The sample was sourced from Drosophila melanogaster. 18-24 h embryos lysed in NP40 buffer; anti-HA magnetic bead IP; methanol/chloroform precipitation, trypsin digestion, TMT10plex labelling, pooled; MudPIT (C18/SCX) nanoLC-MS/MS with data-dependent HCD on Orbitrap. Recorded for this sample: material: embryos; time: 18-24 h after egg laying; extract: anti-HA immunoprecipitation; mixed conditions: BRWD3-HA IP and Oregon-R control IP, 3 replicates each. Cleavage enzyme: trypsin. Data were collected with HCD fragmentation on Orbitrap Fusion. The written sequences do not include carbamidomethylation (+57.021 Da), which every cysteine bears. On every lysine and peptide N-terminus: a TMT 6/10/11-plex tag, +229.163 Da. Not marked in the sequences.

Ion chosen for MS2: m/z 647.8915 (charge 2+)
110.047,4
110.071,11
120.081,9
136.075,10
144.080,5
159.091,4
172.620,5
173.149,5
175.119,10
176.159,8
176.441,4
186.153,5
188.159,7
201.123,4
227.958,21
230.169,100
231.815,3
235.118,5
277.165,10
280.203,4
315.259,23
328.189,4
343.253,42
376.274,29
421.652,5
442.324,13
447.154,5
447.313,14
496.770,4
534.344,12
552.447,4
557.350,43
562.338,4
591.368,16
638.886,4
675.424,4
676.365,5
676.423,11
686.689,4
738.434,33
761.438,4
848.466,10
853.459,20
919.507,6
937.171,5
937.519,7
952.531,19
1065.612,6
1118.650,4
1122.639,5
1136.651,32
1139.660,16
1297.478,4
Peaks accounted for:
mz,ion
120.081,F immonium
230.169,intact tag
315.259,a1
343.253,b1
376.274,y1
442.324,b2
447.313,y2
534.344,y3
557.350,b3
591.368,y4
638.886,precursor-H2O 2+
738.434,y5
761.438,b5
848.466,b6
853.459,y6
919.507,b7
952.531,y7
Peptide candidates:
* LVDFGSAK - 99%
Mods: only the fixed ones
Calculated mass: 1293.7698 Da
Precursor mass error: -1.1 ppm
Share of listed intensity explained: 61%
Bonds covered: 7 of 7
Source protein: Protein Obscurin (Obsc, A8DYP0)
Organism: Drosophila melanogaster
Order taken from the database: none